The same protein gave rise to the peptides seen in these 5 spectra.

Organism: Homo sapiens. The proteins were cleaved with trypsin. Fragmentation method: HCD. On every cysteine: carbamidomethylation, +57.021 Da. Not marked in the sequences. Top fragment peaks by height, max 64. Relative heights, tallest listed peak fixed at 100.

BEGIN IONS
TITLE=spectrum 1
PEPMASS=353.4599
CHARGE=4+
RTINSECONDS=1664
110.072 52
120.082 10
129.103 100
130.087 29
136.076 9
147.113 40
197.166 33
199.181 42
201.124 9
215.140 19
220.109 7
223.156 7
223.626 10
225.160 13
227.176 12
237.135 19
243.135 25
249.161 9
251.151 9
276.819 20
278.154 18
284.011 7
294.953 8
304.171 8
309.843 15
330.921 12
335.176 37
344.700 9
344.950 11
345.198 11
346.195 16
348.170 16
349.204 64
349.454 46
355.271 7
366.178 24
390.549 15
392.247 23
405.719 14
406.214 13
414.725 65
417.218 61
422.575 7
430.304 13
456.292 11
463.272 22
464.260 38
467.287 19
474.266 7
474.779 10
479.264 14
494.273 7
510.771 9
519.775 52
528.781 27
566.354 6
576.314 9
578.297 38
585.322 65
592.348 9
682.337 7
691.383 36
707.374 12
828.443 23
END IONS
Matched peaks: 147.113 y1; 278.154 y2; 335.176 y3; 463.272 y4; 578.297 y5; 691.383 y6; 346.195 y6²⁺; 828.443 y7; 414.725 y7²⁺; 276.819 y7³⁺; 464.260 y8²⁺; 309.843 y8³⁺; 528.781 y9²⁺; 585.322 y10²⁺; 390.549 y10³⁺; 355.271 b3; 474.779 b8²⁺; 129.103 y1-H2O; 130.087 y1-NH3; 223.626 y4-NH3²⁺; 405.719 y7-H2O²⁺; 406.214 y7-NH3²⁺; 519.775 y9-H2O²⁺; 576.314 y10-H2O²⁺; 225.160 b2-NH3; 467.287 b4-NH3; 566.354 b5-NH3; 349.204 prec-NH3⁴⁺; 199.181 int IL-CO; 215.140 int LE-CO; 223.156 int HI-CO; 227.176 int IL; 237.135 int VH; 243.135 int LE; 251.151 int HI; 348.170 int EVH-H2O; 366.178 int EVH; 479.264 int LEVH; 494.273 int HIDK; 110.072 immonium H; 349.454 prec-NH3⁴⁺+i
ID: KILEVHIDKGMK - good

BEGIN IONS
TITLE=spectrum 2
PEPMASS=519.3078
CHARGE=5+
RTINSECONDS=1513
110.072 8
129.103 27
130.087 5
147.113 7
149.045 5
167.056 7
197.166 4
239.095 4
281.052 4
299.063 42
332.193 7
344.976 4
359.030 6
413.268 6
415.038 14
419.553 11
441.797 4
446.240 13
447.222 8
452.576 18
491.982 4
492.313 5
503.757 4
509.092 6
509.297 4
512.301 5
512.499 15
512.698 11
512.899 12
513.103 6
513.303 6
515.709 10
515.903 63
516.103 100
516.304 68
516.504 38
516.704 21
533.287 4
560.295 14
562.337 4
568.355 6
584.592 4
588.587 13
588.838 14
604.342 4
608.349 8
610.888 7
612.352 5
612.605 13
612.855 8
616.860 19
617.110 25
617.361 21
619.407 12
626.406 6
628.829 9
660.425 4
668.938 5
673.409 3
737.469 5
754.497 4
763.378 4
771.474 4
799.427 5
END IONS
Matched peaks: 147.113 y1; 332.193 y3; 447.222 y4; 763.378 y7; 446.240 y8²⁺; 503.757 y9²⁺; 560.295 y10²⁺; 628.829 y11²⁺; 419.553 y11³⁺; 452.576 y12³⁺; 799.427 y14²⁺; 533.287 y14³⁺; 626.406 b5; 754.497 b6; 441.797 b7²⁺; 619.407 b10²⁺; 413.268 b10³⁺; 668.938 b11²⁺; 737.469 b12²⁺; 491.982 b12³⁺; 673.409 b17³⁺; 129.103 y1-H2O; 130.087 y1-NH3; 610.888 b10-NH3²⁺; 660.425 b11-NH3²⁺; 515.709 prec-H2O⁵⁺; 515.903 prec-NH3⁵⁺; 110.072 immonium H; 492.313 b12³⁺+i; 516.103 prec-NH3⁵⁺+i; 516.304 prec-NH3⁵⁺+2i; 516.504 prec-NH3⁵⁺+3i
ID: KIVREKKILEVHIDKGMKDGQK - firm

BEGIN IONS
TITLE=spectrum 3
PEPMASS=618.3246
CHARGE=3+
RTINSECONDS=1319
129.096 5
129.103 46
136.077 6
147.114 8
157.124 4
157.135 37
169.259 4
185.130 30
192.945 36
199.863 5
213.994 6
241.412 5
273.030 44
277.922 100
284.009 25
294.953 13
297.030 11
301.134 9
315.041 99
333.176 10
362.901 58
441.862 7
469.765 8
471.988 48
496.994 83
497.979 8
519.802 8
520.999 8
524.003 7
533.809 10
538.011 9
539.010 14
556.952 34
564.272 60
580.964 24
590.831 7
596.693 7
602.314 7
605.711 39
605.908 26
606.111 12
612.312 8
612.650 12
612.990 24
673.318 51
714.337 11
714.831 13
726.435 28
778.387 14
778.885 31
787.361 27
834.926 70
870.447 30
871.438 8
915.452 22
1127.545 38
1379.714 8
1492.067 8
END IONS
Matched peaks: 147.114 y1; 333.176 y3; 673.318 y6; 787.361 y7; 915.452 y8; 1127.545 y10; 564.272 y10²⁺; 714.337 y12²⁺; 778.387 y13²⁺; 834.926 y14²⁺; 556.952 y14³⁺; 870.447 y15²⁺; 185.130 b2; 726.435 b6; 469.765 b8²⁺; 533.809 b9²⁺; 590.831 b10²⁺; 129.103 y1-H2O; 157.135 a2; 612.650 prec-NH3³⁺; 136.077 immonium Y; 612.990 prec-NH3³⁺+i
ID: LALKYHPDKNPNEGEK - firm

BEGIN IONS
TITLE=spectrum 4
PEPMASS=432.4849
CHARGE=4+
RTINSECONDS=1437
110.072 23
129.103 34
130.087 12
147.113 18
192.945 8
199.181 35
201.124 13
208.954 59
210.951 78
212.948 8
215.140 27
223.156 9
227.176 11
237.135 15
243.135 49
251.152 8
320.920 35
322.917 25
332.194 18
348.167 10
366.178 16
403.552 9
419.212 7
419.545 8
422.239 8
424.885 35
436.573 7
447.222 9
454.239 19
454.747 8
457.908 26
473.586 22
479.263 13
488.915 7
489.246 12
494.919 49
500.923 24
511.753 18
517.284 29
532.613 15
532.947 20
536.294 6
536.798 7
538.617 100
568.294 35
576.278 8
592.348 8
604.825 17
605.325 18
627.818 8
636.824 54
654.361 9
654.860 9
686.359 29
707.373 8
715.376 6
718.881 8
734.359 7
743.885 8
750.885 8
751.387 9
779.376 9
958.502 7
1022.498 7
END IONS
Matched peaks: 147.113 y1; 332.194 y3; 447.222 y4; 779.376 y7; 454.239 y8²⁺; 1022.498 y9; 511.753 y9²⁺; 568.294 y10²⁺; 636.824 y11²⁺; 424.885 y11³⁺; 686.359 y12²⁺; 457.908 y12³⁺; 750.885 y13²⁺; 500.923 y13³⁺; 538.617 y14³⁺; 227.176 b2; 592.348 b5; 129.103 y1-H2O; 130.087 y1-NH3; 715.376 y7-CH4SO; 422.239 y8-CH4SO²⁺; 958.502 y9-CH4SO; 536.294 y10-CH4SO²⁺; 604.825 y11-CH4SO²⁺; 627.818 y11-H2O²⁺; 654.361 y12-CH4SO²⁺; 718.881 y13-CH4SO²⁺; 199.181 a2; 215.140 int LE-CO; 223.156 int HI-CO; 237.135 int VH; 243.135 int LE; 251.152 int HI; 348.167 int EVH-H2O; 366.178 int EVH; 479.263 int LEVH; 110.072 immonium H; 536.798 y10-CH4SO²⁺+i; 605.325 y11-CH4SO²⁺+i; 654.860 y12-CH4SO²⁺+i; 751.387 y13²⁺+i
ID: ILEVHIDKGM[+15.9949]KDGQK - firm

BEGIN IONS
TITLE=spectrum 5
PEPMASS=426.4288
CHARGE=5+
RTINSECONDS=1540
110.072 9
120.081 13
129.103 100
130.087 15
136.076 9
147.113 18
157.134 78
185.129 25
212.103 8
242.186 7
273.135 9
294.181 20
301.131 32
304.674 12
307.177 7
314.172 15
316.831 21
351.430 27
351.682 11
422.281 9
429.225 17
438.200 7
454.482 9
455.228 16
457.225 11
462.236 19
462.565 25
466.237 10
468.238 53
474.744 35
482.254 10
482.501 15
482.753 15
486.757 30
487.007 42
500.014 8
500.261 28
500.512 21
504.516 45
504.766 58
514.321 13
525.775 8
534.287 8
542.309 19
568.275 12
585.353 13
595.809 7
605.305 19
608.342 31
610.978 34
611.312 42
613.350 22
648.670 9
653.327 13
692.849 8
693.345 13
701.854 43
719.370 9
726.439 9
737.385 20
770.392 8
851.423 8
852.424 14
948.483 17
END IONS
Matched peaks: 147.113 y1; 294.181 y2; 422.281 y3; 608.342 y5; 304.674 y5²⁺; 737.385 y6; 851.423 y7; 948.483 y8; 474.744 y8²⁺; 316.831 y8³⁺; 595.809 y10²⁺; 653.327 y11²⁺; 701.854 y12²⁺; 468.238 y12³⁺; 770.392 y13²⁺; 568.275 y14³⁺; 610.978 y15³⁺; 648.670 y16³⁺; 185.129 b2; 726.439 b6; 129.103 y1-H2O; 130.087 y1-NH3; 534.287 y4-NH3; 719.370 y6-H2O; 466.237 y8-NH3²⁺; 692.849 y12-H2O²⁺; 693.345 y12-NH3²⁺; 157.134 a2; 212.103 int NP; 242.186 int LK; 273.135 int YH-CO; 301.131 int YH; 429.225 int KYH; 455.228 int PDKN; 462.236 int GEKF; 542.309 int LKYH; 110.072 immonium H; 120.081 immonium F; 136.076 immonium Y; 611.312 y15³⁺+i
ID: LALKYHPDKNPNEGEKFK - firm

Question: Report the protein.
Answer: DnaJ homolog subfamily A member 1 (DNAJA1, P31689).

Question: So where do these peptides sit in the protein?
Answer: LALKYHPDKNPNEGEK (29-44), LALKYHPDKNPNEGEKFK (29-46), KIVREKKILEVHIDKGMKDGQK (200-221), KILEVHIDKGMK (206-217), ILEVHIDKGMKDGQK (207-221).

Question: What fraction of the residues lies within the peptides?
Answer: 40 of 397 amino acid residues (10%).